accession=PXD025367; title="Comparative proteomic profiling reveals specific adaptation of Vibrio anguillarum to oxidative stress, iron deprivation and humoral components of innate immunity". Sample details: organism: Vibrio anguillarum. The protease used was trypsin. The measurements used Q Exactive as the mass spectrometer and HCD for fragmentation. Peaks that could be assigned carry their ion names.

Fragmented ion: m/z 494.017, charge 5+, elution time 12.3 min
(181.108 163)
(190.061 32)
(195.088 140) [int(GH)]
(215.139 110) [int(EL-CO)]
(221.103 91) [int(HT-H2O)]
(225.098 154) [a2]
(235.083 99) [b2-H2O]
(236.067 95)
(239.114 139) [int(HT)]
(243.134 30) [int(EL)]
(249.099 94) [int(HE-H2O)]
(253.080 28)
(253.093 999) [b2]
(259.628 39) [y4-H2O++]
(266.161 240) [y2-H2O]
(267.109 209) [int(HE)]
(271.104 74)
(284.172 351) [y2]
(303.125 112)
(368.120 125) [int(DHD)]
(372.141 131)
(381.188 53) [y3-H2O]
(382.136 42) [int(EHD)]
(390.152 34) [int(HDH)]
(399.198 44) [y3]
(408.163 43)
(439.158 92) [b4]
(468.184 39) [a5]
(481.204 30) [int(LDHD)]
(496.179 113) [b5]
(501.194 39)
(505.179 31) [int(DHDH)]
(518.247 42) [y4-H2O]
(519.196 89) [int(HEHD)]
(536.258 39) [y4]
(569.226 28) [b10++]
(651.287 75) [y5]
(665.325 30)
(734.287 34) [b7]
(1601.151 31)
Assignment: HDGEGHTHEHDHELALDHDHK
How sure: fairly high, 90%
Close rivals: -
Modified residues: none
Formula: C102H144N36O37
Theoretical neutral mass: 2465.0493 Da
Bonds covered: 9 of 20
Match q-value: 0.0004
Precursor neutral mass: 2465.049 Da
Residues the ladder does not order: H1-D2, G3-E4, H6-T7, H8-H10, D11-L16, H20-K21